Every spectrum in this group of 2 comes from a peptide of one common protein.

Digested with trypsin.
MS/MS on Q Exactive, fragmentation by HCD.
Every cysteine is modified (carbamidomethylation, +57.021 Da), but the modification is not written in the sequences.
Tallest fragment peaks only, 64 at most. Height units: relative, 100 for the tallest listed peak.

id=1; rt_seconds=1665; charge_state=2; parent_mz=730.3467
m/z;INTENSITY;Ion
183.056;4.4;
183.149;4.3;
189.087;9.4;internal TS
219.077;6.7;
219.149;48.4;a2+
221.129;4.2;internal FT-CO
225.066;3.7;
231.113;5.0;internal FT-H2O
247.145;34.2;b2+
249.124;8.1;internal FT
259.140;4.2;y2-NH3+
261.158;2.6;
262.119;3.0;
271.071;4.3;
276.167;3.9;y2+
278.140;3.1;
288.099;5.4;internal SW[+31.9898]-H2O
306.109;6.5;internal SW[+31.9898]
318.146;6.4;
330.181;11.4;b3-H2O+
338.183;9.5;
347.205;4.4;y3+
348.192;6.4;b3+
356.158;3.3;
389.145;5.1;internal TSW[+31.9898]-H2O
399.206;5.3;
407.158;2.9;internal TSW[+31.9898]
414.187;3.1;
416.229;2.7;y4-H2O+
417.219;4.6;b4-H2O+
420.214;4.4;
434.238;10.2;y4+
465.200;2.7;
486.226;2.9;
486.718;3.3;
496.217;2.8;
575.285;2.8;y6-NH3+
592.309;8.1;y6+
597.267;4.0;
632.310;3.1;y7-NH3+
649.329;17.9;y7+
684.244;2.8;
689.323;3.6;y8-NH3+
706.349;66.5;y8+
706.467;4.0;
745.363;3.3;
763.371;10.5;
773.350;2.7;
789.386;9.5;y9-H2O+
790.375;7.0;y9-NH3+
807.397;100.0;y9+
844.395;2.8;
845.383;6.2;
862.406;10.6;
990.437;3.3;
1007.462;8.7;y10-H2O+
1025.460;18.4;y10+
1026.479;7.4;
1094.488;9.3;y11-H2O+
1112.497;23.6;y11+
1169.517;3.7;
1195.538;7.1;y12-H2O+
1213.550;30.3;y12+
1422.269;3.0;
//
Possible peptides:
1) VFTSW[+31.9898]TGGGTSATR [90%]

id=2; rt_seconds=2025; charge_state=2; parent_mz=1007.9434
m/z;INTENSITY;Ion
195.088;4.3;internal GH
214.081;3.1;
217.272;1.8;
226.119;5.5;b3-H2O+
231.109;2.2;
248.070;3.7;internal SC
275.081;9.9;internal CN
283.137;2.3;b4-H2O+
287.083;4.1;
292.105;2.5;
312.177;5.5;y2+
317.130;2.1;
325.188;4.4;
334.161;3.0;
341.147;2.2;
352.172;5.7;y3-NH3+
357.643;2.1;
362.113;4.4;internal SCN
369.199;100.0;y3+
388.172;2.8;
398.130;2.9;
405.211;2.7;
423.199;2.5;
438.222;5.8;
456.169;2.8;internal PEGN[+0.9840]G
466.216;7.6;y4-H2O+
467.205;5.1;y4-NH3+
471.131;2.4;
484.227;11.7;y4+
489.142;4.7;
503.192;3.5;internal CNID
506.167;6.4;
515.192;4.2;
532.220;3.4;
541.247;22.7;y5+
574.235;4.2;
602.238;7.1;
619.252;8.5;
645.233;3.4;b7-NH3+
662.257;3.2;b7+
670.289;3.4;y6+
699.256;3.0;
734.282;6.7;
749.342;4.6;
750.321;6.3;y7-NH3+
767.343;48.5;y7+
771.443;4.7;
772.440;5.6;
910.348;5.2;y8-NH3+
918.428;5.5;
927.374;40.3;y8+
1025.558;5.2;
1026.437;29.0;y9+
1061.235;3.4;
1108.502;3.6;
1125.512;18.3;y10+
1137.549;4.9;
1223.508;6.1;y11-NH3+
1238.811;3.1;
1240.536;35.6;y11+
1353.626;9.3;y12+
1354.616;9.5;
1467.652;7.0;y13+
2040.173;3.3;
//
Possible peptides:
1) GVSGSCNIDVVCPEGN[+0.9840]GHR [99%]

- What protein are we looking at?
  Lysyl endopeptidase (Q7M135, Lysobacter enzymogenes).

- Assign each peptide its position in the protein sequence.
  GVSGSCNIDVVCPEGNGHR (1-19), VFTSWTGGGTSATR (230-243).

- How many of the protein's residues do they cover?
  Of 269 residues, they cover 33 (12%).